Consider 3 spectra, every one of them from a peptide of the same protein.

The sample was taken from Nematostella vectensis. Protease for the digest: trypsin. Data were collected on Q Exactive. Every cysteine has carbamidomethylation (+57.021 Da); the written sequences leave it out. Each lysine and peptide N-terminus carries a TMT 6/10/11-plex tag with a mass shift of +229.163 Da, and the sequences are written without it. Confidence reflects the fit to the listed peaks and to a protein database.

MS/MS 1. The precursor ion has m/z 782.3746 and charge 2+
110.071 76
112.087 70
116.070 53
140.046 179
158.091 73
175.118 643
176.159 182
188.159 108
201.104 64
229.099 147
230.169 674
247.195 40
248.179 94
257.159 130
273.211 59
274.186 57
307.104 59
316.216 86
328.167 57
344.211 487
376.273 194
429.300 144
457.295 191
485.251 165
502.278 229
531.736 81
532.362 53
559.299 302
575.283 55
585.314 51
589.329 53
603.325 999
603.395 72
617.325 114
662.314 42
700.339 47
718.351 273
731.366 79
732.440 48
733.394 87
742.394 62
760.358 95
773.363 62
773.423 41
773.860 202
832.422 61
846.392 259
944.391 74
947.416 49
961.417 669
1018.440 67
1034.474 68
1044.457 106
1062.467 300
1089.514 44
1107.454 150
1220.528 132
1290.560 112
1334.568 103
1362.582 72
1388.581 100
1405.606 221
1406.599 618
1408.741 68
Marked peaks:
mz,ion
603.33,y5
230.17,tag ion
961.42,b6
175.12,y1
344.21,b1
1062.47,b7
718.35,y6
846.39,b5
502.28,y4
773.86,prec-NH3^2
457.30,b2
485.25,y4-NH3
1107.45,y9
229.10,internal PM
429.30,a2
1220.53,y10
257.16,y2-NH3
617.33,b3
1290.56,b9
1044.46,b7-H2O
316.22,a1
731.37,b4
944.39,b6-NH3
158.09,y1-NH3
112.09,immonium R-NH3
1034.47,a7
201.10,internal PM-CO
773.36,prec-H2O^2
328.17,internal PMV
274.19,y2
589.33,a3
585.31,y5-H2O
947.42,y8
700.34,y6-H2O
Call: NLCNDDTPMVR
Chance of being right: 0.99

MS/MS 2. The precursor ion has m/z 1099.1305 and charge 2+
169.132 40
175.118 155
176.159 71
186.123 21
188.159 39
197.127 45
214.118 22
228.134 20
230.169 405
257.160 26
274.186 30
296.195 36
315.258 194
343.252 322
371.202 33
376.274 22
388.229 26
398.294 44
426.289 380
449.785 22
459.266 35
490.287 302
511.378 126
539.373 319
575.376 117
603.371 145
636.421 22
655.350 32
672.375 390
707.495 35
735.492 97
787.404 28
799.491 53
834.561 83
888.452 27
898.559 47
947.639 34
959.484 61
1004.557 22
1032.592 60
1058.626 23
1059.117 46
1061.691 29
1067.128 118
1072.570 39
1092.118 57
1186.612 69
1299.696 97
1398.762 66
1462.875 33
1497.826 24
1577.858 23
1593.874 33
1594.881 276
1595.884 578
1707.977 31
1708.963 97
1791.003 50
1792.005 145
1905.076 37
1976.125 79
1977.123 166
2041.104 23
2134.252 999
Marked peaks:
mz,ion
230.17,tag ion
672.38,y6
426.29,b2-CH4SO
343.25,b1
539.37,b3-CH4SO
490.29,b2
1594.88,y15
315.26,a1
175.12,y1
1792.01,b15-H2O
603.37,b3
1067.13,prec-CH4SO^2
575.38,a3
1299.70,y12
735.49,b5-CH4SO
834.56,b6-CH4SO
1186.61,y11
1398.76,y13
959.48,y9
799.49,b5
1791.00,y17-CH4SO
898.56,b6
1072.57,y10
296.20,internal PVV
459.27,y4
947.64,b7-CH4SO
371.20,y3-NH3
655.35,y6-NH3
1707.98,y16
274.19,y2
1061.69,b8-CH4SO
787.40,y7
888.45,y8
388.23,y3
257.16,y2-NH3
1497.83,y14
1577.86,y15-NH3
636.42,b4-CH4SO
Call: LM(ox)LPVVLNLATDNVANVR
Chance of being right: 0.99

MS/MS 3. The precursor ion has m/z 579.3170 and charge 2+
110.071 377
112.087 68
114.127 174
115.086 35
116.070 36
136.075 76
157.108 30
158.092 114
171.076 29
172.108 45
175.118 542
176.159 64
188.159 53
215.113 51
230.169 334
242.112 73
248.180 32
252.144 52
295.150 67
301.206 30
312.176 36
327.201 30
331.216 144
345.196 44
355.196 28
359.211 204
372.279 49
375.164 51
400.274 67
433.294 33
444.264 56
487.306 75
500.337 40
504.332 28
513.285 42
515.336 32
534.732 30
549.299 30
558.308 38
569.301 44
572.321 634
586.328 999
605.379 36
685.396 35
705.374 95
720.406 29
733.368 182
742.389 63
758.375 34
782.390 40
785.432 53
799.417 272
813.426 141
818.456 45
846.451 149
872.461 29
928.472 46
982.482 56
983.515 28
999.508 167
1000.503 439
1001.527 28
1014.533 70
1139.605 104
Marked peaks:
mz,ion
175.12,y1
110.07,immonium H
230.17,tag ion
799.42,y6
359.21,b1
733.37,b4
846.45,b5
331.22,a1
158.09,y1-NH3
705.37,a4
136.08,immonium Y
112.09,immonium R-NH3
295.15,y2-NH3
375.16,internal PNY
818.46,a5
782.39,y6-NH3
312.18,y2
157.11,y1-H2O
983.52,b6
Call: EPNYLHR
Chance of being right: 0.90

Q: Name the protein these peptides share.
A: Phosphatase PP2A regulatory subunit A/Splicing factor 3B subunit 1-like HEAT repeat domain-containing protein (NEMVEDRAFT_v1g237453, A7SRI7).

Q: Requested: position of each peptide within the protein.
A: NLCNDDTPMVR (172-182), EPNYLHR (492-498), LMLPVVLNLATDNVANVR (520-537).

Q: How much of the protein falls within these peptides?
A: The coverage comes to 36 of 586 residues, or 6%.